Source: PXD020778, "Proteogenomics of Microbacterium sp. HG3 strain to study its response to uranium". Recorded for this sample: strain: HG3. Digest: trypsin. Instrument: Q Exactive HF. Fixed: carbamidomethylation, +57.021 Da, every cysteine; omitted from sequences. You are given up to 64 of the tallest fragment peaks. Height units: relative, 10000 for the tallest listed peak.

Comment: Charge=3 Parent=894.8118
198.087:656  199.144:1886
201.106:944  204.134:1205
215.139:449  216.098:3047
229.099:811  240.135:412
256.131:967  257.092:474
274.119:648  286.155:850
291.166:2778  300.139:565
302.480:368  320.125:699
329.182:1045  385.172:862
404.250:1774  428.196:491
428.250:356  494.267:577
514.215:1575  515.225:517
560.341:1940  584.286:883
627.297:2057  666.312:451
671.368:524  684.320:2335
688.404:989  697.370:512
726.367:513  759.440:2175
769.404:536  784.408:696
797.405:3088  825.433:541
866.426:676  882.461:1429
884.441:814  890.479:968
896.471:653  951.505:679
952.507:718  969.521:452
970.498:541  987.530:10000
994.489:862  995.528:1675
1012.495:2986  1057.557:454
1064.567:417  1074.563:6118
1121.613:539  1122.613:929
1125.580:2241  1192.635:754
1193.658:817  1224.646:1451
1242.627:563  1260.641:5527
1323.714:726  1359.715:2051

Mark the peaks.
y_2 +GK (204.134) | y_3 +S (291.166) | y_4 +L (404.250) | y_6 +GV (560.341) | y_7 +Q (688.404) | y_8 +A (759.440) | y_9 +M (890.479) | y_10 +P (987.530) | y_10^2 (494.267) | y_11 +S (1074.563) | y_12 +W (1260.641) | y_13 +V (1359.715) | y_24^2 (1242.627) | b_2 +VV (199.144) | b_8 (825.433) | b_9 +G (882.461) | b_10 +I (995.528) | b_13 +SQI (1323.714) | y_7-NH3 (671.368) | y_10-H2O (969.521) | y_10-NH3 (970.498) | b_11-H2O (1064.567) | b_12-H2O (1192.635) | internal SQ-H2O (198.087) | internal PM-CO (201.106) | internal SQ (216.098) | internal PM (229.099) | internal PAS (256.131) | internal WS (274.119) | internal VW (286.155) | internal PMA (300.139) | internal ISQ (329.182) | internal PASE (385.172) | internal PMAQ (428.196) | internal SQIV (428.250) | internal PASEE (514.215) | internal PMAQGV (584.286) | internal PASEEL (627.297)

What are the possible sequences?
* VVPASEELGISQIVWSPMAQGVLSGK (99%)

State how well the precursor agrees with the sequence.
The error is +1.4 ppm relative to the theoretical m/z of 894.8106.